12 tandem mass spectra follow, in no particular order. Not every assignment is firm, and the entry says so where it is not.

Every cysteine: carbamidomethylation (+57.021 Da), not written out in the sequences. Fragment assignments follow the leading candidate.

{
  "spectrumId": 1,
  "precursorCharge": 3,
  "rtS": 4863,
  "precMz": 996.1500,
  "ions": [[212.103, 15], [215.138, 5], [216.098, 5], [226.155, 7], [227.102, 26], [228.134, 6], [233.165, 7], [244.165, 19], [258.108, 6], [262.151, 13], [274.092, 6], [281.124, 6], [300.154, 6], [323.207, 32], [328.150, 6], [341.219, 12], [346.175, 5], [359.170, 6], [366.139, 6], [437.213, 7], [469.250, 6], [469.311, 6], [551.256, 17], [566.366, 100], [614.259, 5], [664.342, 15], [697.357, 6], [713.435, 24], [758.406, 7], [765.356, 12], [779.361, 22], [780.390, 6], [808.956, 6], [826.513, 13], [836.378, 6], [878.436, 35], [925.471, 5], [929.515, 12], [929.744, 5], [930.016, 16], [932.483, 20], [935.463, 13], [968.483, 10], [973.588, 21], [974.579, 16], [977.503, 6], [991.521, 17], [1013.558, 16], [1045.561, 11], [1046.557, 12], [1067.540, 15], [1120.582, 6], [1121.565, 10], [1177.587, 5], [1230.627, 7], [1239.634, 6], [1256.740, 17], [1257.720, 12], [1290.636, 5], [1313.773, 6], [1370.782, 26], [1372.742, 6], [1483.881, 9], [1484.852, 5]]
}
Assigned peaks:
244.165: y2 +PK
469.311: y4 +PK
566.366: y5 +P
713.435: y6 +F
826.513: y7 +L
973.588: y8 +F
1256.740: y11 +PSV
1313.773: y12 +G
1370.782: y13 +G
226.155: y2-H2O
212.103: GGP internal
228.134: LGG internal
323.207: PPK internal
Best match: [Carbamyl]-YGPPCPSCPAPEFLGGPSVFLFPPKPK
Posterior probability: 0.90
Molecular formula: C141H204N32O36S2; Calculated monoisotopic mass: 2985.4557 Da; Cleavages seen: 9 of 26

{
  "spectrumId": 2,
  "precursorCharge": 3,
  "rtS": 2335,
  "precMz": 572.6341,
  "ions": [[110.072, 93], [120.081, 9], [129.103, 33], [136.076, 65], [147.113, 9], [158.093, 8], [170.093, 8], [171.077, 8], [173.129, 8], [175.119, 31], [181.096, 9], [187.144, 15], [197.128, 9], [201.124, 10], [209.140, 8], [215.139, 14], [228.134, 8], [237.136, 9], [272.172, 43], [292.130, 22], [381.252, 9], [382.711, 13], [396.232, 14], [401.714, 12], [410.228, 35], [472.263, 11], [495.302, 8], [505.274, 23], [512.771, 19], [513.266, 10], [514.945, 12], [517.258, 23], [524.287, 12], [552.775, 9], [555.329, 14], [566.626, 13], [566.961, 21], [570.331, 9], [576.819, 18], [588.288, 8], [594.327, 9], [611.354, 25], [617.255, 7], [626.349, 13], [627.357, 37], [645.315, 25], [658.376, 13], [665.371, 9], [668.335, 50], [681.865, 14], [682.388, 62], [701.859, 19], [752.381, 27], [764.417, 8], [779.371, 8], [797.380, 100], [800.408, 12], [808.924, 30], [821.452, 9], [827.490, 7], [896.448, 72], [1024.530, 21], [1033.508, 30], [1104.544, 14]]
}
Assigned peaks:
175.119: y1 +R
505.274: y5
668.335: y6 +Y
797.380: y7 +E
896.448: y8 +V
1033.508: y9 +H
517.258: y9++
1104.544: y10 +A
552.775: y10++
645.315: y12++ +NA
701.859: y13++ +I
752.381: y14++ +T
808.924: y15++ +I
158.093: y1-NH3
779.371: y7-H2O
800.408: y15-NH3++
594.327: b6-H2O
401.714: b8-H2O++
566.626: p-H2O+++
187.144: IT-CO internal
197.128: IT-H2O internal
209.140: HV-CO internal
215.139: IT internal
228.134: IN internal
237.136: HV internal
110.072: H immonium
136.076: Y immonium
566.961: p-H2O+++ isotope
Best match: [Acetyl]-GITINAAHVEYSTAAR
Posterior probability: 0.90
Molecular formula: C74H118N22O25; Calculated monoisotopic mass: 1714.8638 Da; Cleavages seen: 11 of 15

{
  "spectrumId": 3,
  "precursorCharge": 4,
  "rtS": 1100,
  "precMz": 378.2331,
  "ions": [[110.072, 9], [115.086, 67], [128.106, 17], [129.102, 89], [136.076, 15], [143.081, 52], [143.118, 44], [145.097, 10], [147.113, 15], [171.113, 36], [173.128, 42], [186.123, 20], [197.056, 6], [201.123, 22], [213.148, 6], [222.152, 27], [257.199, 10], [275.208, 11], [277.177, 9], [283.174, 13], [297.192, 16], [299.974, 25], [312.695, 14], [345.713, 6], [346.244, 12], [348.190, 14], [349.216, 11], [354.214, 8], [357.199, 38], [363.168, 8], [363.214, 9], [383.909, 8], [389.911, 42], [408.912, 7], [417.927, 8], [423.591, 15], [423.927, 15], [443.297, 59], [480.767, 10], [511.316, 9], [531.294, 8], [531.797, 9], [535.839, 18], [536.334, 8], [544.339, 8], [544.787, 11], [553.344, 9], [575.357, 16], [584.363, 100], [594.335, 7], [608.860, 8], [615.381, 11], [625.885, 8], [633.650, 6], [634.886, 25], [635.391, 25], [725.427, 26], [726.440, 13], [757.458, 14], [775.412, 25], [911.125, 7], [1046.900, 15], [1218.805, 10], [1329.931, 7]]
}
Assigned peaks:
147.113: y1 +K
275.208: y2 +K
346.244: y3 +A
443.297: y4 +P
222.152: y4++
544.339: y5 +T
615.381: y6 +A
757.458: y8 +AA
535.839: y11++ +GKK
584.363: y12++ +P
389.911: y12+++
634.886: y13++ +T
423.591: y13+++
143.081: b2 +AA
129.102: y1-H2O
257.199: y2-H2O
575.357: y12-H2O++
625.885: y13-H2O++
115.086: a2
143.118: AV-CO internal
171.113: AV internal
173.128: VT-CO internal
186.123: GK internal
201.123: VT internal
283.174: PGK internal
297.192: PAK internal
553.344: PGKKAA internal
423.927: y13+++ isotope
635.391: y13++ isotope
Best match: AAVTPGKKAAATPAKK
Posterior probability: 0.99
Molecular formula: C67H120N20O19; Calculated monoisotopic mass: 1508.9039 Da; Cleavages seen: 11 of 15

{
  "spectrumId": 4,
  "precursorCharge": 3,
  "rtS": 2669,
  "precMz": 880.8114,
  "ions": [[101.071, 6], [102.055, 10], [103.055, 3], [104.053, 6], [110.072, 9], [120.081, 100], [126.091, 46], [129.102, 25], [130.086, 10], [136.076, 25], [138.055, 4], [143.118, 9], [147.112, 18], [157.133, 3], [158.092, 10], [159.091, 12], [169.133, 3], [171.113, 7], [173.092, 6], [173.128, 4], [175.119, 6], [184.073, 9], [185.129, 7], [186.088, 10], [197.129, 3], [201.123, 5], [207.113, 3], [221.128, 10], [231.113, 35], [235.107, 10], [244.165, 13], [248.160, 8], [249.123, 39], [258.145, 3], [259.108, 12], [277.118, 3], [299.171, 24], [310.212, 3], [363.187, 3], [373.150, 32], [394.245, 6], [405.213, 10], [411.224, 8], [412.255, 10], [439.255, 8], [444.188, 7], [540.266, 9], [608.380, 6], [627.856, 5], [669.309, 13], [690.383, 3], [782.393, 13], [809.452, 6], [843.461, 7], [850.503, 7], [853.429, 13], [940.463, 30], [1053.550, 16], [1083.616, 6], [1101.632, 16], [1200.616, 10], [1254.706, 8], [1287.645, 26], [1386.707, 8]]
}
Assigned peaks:
147.112: y1 +K
248.160: y2 +T
411.224: y3 +Y
540.266: y4 +E
669.309: y5 +E
782.393: y6 +L
853.429: y7 +A
940.463: y8 +S
1053.550: y9 +L
1200.616: y10 +F
1287.645: y11 +S
1386.707: y12 +V
186.088: b2 +QG
299.171: b3 +L
412.255: b4 +L
608.380: b6 +PV
850.503: b8 +LE
1254.706: b11 +SFK[Acetyl]
627.856: b11++
129.102: y1-H2O
130.086: y1-NH3
394.245: b4-H2O
101.071: a1
158.092: a2
157.133: AL-CO internal
169.133: PV-CO internal
171.113: GL internal
173.128: LS-CO internal
185.129: AL internal
197.129: PV internal
201.123: LS internal
207.113: SF-CO internal
235.107: SF internal
310.212: LPV internal
405.213: SFK[Acetyl] internal
439.255: PVLE internal
102.055: E immonium
120.081: F immonium
126.091: K(ac)-NH3 immonium
136.076: Y immonium
143.118: K(ac) immonium
Best match: QGLLPVLESFK[Acetyl]VSFLSALEEYTK
Posterior probability: 0.99
Molecular formula: C124H194N26O37; Calculated monoisotopic mass: 2639.4098 Da; Cleavages seen: 17 of 22

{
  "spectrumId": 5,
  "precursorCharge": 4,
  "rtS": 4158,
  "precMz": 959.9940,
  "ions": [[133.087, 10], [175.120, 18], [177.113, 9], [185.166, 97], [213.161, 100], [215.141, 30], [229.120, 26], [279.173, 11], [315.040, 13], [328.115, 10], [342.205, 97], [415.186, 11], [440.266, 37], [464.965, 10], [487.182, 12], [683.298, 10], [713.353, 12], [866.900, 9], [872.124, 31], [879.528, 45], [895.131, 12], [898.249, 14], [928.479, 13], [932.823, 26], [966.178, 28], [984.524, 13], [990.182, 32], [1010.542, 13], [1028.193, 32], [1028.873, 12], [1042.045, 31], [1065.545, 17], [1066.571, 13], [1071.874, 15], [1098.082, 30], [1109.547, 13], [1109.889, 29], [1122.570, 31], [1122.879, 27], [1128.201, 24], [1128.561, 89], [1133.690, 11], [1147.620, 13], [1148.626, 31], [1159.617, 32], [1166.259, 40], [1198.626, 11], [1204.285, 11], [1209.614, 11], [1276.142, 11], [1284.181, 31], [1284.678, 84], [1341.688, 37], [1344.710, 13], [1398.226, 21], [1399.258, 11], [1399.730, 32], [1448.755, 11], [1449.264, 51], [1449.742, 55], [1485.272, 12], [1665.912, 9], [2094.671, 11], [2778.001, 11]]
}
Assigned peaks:
175.120: y1 +R
713.353: y5
928.479: y7 +SK
1344.710: y11
1098.082: y18++
1147.620: y19++ +V
1284.181: y22++ +GTD
1341.688: y23++ +D
1398.226: y24++ +L
1448.755: y25++ +T
966.178: y25+++
213.161: b2 +IV
342.205: b3 +E
185.166: a2
415.186: EIGD internal
1284.678: y22++ isotope
Best match: IVEIGDENATLDGTDVLFTGREFFVGLSKWTNHR
Posterior probability: 0.90
Molecular formula: C172H262N46O54; Calculated monoisotopic mass: 3835.9170 Da; Cleavages seen: 12 of 33

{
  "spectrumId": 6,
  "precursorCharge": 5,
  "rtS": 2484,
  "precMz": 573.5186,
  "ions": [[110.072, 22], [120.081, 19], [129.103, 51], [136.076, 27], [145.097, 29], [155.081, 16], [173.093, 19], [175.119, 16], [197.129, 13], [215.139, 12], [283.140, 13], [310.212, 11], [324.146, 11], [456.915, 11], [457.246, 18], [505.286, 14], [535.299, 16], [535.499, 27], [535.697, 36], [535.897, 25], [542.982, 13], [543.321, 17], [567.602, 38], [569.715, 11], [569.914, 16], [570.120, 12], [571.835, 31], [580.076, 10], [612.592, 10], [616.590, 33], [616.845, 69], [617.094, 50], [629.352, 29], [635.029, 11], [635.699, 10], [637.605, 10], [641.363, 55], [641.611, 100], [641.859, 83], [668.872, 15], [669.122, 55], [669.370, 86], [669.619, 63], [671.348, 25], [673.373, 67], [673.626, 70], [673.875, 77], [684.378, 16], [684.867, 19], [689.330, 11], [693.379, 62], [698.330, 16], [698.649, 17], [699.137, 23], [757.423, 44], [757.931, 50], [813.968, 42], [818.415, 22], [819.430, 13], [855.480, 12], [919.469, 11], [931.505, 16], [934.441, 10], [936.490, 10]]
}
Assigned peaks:
175.119: y1 +R
571.835: y9++
629.352: y10++ +D
693.379: y11++ +Q
757.423: y12++ +K
505.286: y12+++
813.968: y13++ +L
542.982: y13+++
635.029: y15+++ +YI
173.093: b2 +AT
684.378: y5-NH3
684.867: y11-NH3++
155.081: b2-H2O
283.140: b3-H2O
145.097: a2
569.715: p-H2O^5
569.914: p-NH3^5
120.081: F immonium
136.076: Y immonium
543.321: y13+++ isotope
570.120: p-NH3^5 isotope
757.931: y12++ isotope
Best match: ATQVFREQYILKQDLAKEEIQRR picked at isotope +1
Posterior probability: 0.90
Molecular formula: C126H208N38O38; Calculated monoisotopic mass: 2861.5512 Da; Cleavages seen: 8 of 22

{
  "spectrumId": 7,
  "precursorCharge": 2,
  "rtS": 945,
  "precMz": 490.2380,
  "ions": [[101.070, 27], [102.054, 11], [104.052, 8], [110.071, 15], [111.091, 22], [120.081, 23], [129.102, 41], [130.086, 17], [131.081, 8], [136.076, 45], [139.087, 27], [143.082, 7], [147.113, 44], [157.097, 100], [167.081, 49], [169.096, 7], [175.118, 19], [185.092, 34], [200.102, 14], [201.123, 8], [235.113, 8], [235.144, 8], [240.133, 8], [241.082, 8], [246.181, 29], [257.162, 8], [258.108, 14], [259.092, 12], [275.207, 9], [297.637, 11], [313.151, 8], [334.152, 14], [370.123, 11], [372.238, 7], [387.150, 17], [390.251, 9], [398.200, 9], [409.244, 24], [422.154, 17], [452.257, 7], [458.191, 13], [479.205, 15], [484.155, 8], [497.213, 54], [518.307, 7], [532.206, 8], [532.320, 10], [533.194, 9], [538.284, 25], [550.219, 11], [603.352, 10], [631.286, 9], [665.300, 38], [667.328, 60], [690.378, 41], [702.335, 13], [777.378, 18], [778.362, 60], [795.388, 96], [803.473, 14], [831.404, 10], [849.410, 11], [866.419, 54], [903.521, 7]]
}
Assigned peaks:
147.113: y1 +K
246.181: y2 +V
409.244: y3 +Y
538.284: y4 +E
667.328: y5 +E
795.388: y6 +Q
398.200: y6++
866.419: y7 +A
185.092: b2 +[Acetyl]-AA
313.151: b3 +Q
129.102: y1-H2O
130.086: y1-NH3
777.378: y6-H2O
778.362: y6-NH3
167.081: b2-H2O
157.097: a2
200.102: AQ internal
241.082: EE-H2O internal
258.108: QE internal
259.092: EE internal
387.150: QEE internal
422.154: EEY internal
458.191: AQEE internal
101.070: Q immonium
102.054: E immonium
136.076: Y immonium
Best match: [Acetyl]-AAQEEYVK
Posterior probability: 0.99
Molecular formula: C43H66N10O16; Calculated monoisotopic mass: 978.4658 Da; Cleavages seen: 7 of 7

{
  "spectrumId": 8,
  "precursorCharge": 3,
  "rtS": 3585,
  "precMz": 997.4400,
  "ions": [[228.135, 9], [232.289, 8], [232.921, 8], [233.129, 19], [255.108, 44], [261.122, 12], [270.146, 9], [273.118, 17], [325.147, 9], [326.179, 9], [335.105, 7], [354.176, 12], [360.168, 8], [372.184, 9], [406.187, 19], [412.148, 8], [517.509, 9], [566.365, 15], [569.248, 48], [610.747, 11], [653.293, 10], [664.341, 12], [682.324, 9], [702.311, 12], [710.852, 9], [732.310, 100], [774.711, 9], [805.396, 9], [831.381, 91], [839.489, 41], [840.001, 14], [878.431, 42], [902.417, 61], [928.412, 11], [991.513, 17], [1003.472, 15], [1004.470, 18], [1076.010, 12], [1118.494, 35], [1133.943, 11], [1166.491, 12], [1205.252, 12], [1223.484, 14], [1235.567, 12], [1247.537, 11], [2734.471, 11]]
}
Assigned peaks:
406.187: y3 +CAR
569.248: y4 +Y
732.310: y5 +Y
831.381: y6 +V
902.417: y7 +A
1003.472: y8 +T
1118.494: y9 +D
1247.537: y10 +E
1076.010: y18++
928.412: b17-NH3++
1004.470: y8 isotope
Best match: [Carbamyl]-DTSASTAYMELSSLRSEDTAVYYCAR
Posterior probability: 0.90
Molecular formula: C124H192N34O48S2; Calculated monoisotopic mass: 2989.3070 Da; Cleavages seen: 9 of 25

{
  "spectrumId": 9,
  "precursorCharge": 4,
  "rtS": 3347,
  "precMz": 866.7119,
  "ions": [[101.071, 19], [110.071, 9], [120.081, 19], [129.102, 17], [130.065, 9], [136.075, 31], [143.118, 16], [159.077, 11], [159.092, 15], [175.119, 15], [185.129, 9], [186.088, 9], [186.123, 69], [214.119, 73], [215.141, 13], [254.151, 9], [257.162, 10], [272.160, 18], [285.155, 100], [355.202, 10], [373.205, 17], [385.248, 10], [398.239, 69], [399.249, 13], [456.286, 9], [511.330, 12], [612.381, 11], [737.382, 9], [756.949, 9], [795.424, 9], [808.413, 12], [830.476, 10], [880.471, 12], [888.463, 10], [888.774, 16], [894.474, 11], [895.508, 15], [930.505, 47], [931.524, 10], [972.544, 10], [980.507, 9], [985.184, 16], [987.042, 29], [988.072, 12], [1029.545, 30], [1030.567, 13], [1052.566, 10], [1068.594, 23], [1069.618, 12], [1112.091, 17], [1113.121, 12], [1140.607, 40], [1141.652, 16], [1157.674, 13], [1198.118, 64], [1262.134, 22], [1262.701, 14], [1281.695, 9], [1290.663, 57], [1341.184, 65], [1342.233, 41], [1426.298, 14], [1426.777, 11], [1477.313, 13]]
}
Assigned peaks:
175.119: y1 +R
972.544: y8
1029.545: y9 +G
830.476: y14++
930.505: y16++ +AE
987.042: y17++ +L
1112.091: y19++ +SY
1140.607: y20++ +G
1198.118: y21++ +D
1262.134: y22++ +Q
1290.663: y23++ +G
1341.184: y24++ +T
894.474: y24+++
795.424: y29++++
214.119: b2 +NV
285.155: b3 +A
398.239: b4 +L
511.330: b5 +I
612.381: b6 +T
1068.594: b11
186.123: a2
257.162: a3
159.077: TG internal
185.129: AL internal
186.088: GQ internal
215.141: IT internal
254.151: ITG-H2O internal
272.160: ITG internal
385.248: LITG internal
101.071: Q immonium
110.071: H immonium
120.081: F immonium
136.075: Y immonium
Best match: NVALITGITGQDGSYLAEFLLEKGYEVHGIVR picked at isotope +1
Posterior probability: 0.90
Molecular formula: C157H248N40O48; Calculated monoisotopic mass: 3461.8195 Da; Cleavages seen: 17 of 31

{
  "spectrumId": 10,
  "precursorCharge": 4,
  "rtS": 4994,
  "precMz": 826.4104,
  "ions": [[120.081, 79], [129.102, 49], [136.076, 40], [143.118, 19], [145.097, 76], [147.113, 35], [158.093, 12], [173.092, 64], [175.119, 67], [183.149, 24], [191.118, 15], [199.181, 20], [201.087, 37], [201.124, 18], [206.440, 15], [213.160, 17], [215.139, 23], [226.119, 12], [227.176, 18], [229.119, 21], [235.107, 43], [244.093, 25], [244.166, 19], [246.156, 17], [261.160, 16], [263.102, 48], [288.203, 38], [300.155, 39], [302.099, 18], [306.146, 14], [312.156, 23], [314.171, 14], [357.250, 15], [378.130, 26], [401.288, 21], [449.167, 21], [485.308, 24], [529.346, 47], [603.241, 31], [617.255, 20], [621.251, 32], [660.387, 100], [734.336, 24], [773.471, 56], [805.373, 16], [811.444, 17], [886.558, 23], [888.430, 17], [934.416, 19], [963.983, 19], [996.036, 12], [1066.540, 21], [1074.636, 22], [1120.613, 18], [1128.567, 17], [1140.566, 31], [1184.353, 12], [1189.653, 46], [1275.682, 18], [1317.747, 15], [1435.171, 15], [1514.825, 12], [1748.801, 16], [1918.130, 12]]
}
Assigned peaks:
175.119: y1 +R
288.203: y2 +L
401.288: y3 +L
529.346: y4 +Q
660.387: y5 +M
773.471: y6 +I
886.558: y7 +L
1074.636: y9 +ST
1189.653: y10 +D
1317.747: y11 +K
173.092: b2 +TA
621.251: b6
734.336: b7 +I
805.373: b8 +A
934.416: b9 +E
158.093: y1-NH3
603.241: b6-H2O
145.097: a2
199.181: LI-CO internal
201.087: AE internal
201.124: LD-CO internal
215.139: TL internal
227.176: LI internal
229.119: LD internal
235.107: FD-CO internal
244.093: NE internal
263.102: FD internal
300.155: DAI internal
302.099: DDA internal
314.171: IAE internal
378.130: FDD internal
449.167: AFDD internal
120.081: F immonium
136.076: Y immonium
Best match: TAFDDAIAELDTLNEDSYKDSTLIMQLLR picked at isotope +1
Posterior probability: 0.80
Other candidates: TAFDDAIAELDTLN[Deamidated]EDSYKDSTLIMQLLR, 0.10

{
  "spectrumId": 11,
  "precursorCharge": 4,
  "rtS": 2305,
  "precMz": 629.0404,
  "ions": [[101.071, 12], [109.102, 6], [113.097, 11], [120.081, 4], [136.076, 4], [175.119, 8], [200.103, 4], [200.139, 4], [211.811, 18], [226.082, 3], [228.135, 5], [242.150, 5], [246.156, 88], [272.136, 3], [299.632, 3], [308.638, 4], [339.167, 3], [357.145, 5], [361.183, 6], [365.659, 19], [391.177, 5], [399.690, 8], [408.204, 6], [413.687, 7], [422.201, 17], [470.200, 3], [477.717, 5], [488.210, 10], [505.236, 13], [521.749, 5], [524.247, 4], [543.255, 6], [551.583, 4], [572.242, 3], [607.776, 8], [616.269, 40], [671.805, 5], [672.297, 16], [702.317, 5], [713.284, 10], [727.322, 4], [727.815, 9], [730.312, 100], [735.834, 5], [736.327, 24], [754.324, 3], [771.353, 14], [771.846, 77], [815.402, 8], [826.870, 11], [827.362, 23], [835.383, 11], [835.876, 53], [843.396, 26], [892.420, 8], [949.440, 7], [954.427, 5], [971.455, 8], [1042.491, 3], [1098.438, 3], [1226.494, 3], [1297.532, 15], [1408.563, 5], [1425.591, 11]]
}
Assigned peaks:
175.119: y1 +R
246.156: y2 +A
361.183: y3 +N[Deamidated]
524.247: y4 +Y
543.255: y8++
607.776: y9++ +E
672.297: y10++ +E
736.327: y11++ +Q
771.846: y12++ +A
835.876: y13++ +Q
892.420: y14++ +L
949.440: y15++ +N
272.136: b2 +DR
488.210: b4 +DT
616.269: b5 +Q
308.638: b5++
730.312: b6 +N
365.659: b6++
843.396: b7 +L
422.201: b7++
971.455: b8 +Q
1042.491: b9 +A
521.749: b9++
727.322: y11-H2O++
727.815: y11-NH3++
826.870: y13-H2O++
827.362: y13-NH3++
470.200: b4-H2O
299.632: b5-H2O++
713.284: b6-NH3
357.145: b6-NH3++
413.687: b7-NH3++
954.427: b8-NH3
477.717: b8-NH3++
702.317: a6
815.402: a7
200.103: QA internal
200.139: NL-CO internal
228.135: NL internal
242.150: LQ internal
101.071: Q immonium
120.081: F immonium
136.076: Y immonium
Best match: DRDTQNLQAQEEEREFYN[Deamidated]AR
Posterior probability: 0.99
Molecular formula: C103H157N33O41; Calculated monoisotopic mass: 2512.1215 Da; Cleavages seen: 14 of 19

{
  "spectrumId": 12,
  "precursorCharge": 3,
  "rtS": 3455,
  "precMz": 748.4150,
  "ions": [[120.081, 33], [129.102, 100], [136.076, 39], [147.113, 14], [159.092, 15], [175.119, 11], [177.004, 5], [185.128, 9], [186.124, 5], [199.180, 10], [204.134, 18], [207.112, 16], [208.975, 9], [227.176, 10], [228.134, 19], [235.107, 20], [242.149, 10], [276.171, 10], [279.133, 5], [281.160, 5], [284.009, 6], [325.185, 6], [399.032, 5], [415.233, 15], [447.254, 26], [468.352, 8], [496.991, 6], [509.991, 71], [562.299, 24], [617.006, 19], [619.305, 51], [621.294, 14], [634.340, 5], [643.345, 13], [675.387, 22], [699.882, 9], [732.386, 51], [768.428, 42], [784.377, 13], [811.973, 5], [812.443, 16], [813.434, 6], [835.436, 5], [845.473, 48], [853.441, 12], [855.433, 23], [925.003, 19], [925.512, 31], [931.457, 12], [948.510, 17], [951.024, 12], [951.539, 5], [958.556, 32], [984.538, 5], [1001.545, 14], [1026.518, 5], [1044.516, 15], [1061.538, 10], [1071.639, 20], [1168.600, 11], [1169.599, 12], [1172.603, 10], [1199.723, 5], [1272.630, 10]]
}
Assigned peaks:
147.113: y1 +K
204.134: y2 +G
447.254: y5 +SGV
619.305: y7 +GD
732.386: y8 +I
845.473: y9 +L
958.556: y10 +L
1071.639: y11 +L
1199.723: y12 +K
811.973: y15++ +YLF
951.024: y17++ +YD
1001.545: y18++ +T
242.149: b2 +[Acetyl]-AK
621.294: b5 +TYD
1044.516: b8 +YLF
1172.603: b9 +K
643.345: b10++ +L
699.882: b11++ +L
129.102: y1-H2O
186.124: y2-H2O
325.185: b3-H2O
634.340: b10-H2O++
468.352: KLLL internal
120.081: F immonium
136.076: Y immonium
Best match: [Acetyl]-AKTYDYLFKLLLIGDSGVGK
Posterior probability: 0.99
Molecular formula: C106H167N23O30; Calculated monoisotopic mass: 2242.2249 Da; Cleavages seen: 12 of 19

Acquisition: Species sampled: Homo sapiens. Proteolysis: trypsin. Fragmentation type: HCD.